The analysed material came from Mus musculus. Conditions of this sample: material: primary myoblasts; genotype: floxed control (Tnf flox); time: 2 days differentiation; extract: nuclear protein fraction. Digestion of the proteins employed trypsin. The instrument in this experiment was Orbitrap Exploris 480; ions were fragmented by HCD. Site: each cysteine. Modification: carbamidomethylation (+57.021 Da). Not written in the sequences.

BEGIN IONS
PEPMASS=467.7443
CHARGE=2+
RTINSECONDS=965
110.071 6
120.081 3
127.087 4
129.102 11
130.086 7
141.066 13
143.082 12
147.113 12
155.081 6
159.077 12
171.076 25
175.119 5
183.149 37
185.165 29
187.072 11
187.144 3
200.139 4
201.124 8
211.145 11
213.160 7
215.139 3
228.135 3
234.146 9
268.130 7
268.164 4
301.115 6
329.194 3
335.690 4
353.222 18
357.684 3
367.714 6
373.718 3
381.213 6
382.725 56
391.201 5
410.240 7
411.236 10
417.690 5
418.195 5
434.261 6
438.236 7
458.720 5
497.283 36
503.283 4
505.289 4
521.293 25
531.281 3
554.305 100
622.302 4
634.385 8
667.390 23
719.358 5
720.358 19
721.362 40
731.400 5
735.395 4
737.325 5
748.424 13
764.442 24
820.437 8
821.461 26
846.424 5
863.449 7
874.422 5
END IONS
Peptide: AN(+0.98)NLSSLSK (prob. 0.99)
Precursor mass error: -2.9 ppm; Bond coverage: 7 of 8; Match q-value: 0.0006; Protein: Vesicle-trafficking protein SEC22b (Sec22b, O08547); Position in protein: 170-178
Annotated peaks:
y1-H2O: 129.10
y1-NH3: 130.09
y1: 147.11
a2: 159.08
b2: 187.07
y2: 234.15
b3: 301.12
y4: 434.26
y5-H2O: 503.28
y5: 521.29
y6: 634.39
y7-NH3: 731.40
y7: 748.42
y8-NH3: 846.42
y8: 863.45